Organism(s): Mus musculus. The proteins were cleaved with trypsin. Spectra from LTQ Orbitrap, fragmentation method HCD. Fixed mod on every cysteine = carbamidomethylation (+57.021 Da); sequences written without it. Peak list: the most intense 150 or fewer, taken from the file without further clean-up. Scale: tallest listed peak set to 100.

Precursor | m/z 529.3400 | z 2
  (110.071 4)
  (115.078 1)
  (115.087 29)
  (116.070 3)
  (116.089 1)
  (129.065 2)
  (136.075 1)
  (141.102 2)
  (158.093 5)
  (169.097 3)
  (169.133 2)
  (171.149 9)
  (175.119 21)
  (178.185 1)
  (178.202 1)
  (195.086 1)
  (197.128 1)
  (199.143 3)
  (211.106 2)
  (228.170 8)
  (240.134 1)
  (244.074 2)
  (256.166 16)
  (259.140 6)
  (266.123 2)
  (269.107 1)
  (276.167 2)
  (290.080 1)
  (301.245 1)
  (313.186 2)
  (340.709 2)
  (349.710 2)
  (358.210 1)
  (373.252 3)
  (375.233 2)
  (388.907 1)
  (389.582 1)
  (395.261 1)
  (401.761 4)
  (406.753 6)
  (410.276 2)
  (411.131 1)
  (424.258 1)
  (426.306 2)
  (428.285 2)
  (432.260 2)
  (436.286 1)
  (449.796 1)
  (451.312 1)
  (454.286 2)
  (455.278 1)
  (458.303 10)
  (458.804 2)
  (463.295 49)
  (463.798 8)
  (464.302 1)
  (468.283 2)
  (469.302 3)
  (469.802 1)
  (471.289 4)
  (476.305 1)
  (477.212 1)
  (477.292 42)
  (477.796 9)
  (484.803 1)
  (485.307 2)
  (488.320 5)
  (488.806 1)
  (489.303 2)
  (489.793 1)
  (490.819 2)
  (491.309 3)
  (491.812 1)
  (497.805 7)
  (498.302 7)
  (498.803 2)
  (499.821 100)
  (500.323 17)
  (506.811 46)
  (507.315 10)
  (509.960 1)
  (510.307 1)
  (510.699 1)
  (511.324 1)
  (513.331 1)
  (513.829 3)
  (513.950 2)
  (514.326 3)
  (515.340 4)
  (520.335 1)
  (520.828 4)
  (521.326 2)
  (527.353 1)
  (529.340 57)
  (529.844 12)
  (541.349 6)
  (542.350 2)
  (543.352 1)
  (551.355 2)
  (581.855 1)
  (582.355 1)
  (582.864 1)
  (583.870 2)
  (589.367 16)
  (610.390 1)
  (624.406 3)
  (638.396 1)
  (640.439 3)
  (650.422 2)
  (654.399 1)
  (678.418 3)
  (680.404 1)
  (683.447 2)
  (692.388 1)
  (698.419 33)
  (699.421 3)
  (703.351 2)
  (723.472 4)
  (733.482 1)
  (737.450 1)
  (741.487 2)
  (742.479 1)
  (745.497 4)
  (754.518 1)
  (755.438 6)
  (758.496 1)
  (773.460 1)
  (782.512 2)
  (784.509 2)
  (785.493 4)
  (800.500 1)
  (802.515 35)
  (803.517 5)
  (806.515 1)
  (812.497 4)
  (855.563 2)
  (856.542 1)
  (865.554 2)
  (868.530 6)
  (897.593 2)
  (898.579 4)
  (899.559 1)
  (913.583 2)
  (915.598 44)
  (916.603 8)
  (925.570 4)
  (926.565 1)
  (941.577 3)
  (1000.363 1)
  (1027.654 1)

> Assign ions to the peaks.
y1 175.119
y2 276.167
y3 375.233
y4 488.320
y5 589.367
y6 745.497
y6++ 373.252
y7 802.515
y7++ 401.761
y8 915.598
y8++ 458.303
b2 256.166
b3 313.186
b6 683.447
b7 782.512
y1-NH3 158.093
y2-NH3 259.140
y3-NH3 358.210
y4-NH3 471.289
y7-H2O 784.509
y7-NH3 785.493
y8-H2O 897.593
y8-NH3 898.579
b8-H2O 865.554
a1 115.087
a2 228.170
a7 754.518
parent-H2O++ 520.335
parent-NH3++ 520.828
parent++ 529.340
internal IGK(+28.03)T 428.285
a1 isotope 116.089
y8++ isotope 458.804
parent-NH3++ isotope 521.326
parent++ isotope 529.844
y7 isotope 803.517
y8 isotope 916.603

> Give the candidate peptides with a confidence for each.
(+28.03)-NIGK(+28.03)TLVTR
Est. probability: 0.90

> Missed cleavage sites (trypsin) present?
Zero missed sites.

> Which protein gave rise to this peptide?
Small ribosomal subunit protein eS1 (Rps3a, P97351), residues 43 to 51 (not unique: other genes encoding it, 1).

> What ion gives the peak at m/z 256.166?
m/z 256.166 represents b2, namely the first 2 residues (NI), charge 1+.